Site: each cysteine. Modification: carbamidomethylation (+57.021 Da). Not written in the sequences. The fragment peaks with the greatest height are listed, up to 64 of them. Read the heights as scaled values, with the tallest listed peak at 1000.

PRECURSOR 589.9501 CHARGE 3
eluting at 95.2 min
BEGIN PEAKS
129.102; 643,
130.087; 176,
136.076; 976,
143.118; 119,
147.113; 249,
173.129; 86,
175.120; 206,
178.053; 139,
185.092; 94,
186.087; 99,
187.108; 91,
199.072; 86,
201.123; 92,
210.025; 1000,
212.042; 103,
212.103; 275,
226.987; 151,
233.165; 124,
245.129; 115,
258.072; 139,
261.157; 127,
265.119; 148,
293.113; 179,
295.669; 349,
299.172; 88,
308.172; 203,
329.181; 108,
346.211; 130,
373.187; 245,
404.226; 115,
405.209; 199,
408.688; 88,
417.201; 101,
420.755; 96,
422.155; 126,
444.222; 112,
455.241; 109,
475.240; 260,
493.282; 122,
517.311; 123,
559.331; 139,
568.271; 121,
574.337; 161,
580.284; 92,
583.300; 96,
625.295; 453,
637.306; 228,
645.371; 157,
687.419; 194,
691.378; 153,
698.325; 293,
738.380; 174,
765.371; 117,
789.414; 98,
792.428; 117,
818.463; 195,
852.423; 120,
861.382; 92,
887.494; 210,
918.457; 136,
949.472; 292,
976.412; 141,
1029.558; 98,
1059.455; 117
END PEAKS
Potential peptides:
1. GIHFQDYDTTPFQAK [99%]
PTMs: none
Elemental formula: C81H114N20O25
Precursor error: +1.2 ppm
Bond coverage: 11 of 14
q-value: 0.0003
Protein match: 15-hydroxyprostaglandin dehydrogenase [NAD(+)] (HPGD, P15428)
Residues: 250-264
Precursor neutral mass: 1766.828 Da
Order not fixed by the main ion series: G1-H3, Q13-A14
Fragment assignments: y1-H2O = 129.102, y1-NH3 = 130.087, immonium Y = 136.076, a2 = 143.118, y1 = 147.113, y2-NH3 = 201.123, y5 2+ = 295.669, b3 = 308.172, y3-NH3 = 329.181, y3 = 346.211, internal PFQ = 373.187, internal PFQA = 444.222, b4 = 455.241, y4 = 493.282, b5 = 583.300, y6 = 691.378, b6 = 698.325, y7 = 792.428, b7 = 861.382, b8 = 976.412, b9-H2O = 1059.455

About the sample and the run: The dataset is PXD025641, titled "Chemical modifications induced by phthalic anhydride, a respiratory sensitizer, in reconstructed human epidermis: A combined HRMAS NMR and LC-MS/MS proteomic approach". The sample material stems from Homo sapiens. The sample: material: reconstructed human epidermis. Proteolysis: trypsin. Data were collected on Q Exactive HF.